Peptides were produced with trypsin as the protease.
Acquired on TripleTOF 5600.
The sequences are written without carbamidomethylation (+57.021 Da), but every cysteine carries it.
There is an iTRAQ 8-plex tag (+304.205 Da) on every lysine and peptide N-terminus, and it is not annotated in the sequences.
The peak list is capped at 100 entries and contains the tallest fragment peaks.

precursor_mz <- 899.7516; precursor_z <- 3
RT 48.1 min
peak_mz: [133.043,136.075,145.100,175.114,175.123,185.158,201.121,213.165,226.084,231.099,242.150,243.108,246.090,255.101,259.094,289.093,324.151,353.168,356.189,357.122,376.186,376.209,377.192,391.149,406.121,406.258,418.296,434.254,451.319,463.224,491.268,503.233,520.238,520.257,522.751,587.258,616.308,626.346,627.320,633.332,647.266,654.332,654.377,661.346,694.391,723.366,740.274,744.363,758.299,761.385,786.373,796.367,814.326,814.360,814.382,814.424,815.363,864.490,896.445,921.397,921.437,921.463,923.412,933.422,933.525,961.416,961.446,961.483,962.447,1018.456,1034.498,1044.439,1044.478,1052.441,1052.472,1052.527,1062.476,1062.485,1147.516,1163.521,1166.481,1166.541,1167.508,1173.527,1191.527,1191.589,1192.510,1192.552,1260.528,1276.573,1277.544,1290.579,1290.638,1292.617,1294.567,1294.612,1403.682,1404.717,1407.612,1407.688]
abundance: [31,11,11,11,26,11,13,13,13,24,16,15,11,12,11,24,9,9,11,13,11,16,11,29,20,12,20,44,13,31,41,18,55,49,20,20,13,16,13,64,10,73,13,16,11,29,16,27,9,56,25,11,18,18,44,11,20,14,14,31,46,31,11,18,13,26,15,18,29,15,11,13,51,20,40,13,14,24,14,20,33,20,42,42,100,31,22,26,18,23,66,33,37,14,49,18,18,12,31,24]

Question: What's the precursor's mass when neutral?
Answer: 2696.233 Da [(m/z − 1.00728) × 3].

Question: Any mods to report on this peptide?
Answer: None to report.

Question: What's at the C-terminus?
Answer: R (arginine).

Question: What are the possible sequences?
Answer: EGYCFTEVLQNMCQIGSSNR 99%

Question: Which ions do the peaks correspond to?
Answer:
376.19,y3
463.22,y4
520.26,y5
633.33,y6
761.39,y7
921.44,y8
1052.47,y9
1294.57,y11
434.25,b1
491.27,b2
654.33,b3
814.36,b4
961.45,b5
1062.49,b6
1191.53,b7
1290.58,b8
1403.68,b9
616.31,y6-NH3
744.36,y7-NH3
1276.57,y11-H2O
1277.54,y11-NH3
933.42,y16-H2O++
796.37,b4-H2O
1044.48,b6-H2O
1173.53,b7-H2O
406.26,a1
626.35,a3
786.37,a4
231.10,internal-TE
242.15,internal-LQ
243.11,internal-QN
246.09,internal-NM
356.19,internal-LQN
406.12,internal-NMC
133.04,immonium C(cam)
136.08,immonium Y

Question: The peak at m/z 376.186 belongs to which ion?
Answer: m/z 376.186 is labelled y3, which refers to the last 3 residues (SNR), charge 1+.

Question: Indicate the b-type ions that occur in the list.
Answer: b1, b2, b3, b4, b5, b6, b7, b8 and b9.

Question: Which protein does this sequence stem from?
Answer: Fibrillin 1 (FBN1, A0ABI7XLN5), residues 2336 to 2355.

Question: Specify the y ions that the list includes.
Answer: y3, y4, y5, y6, y7, y8, y9 and y11.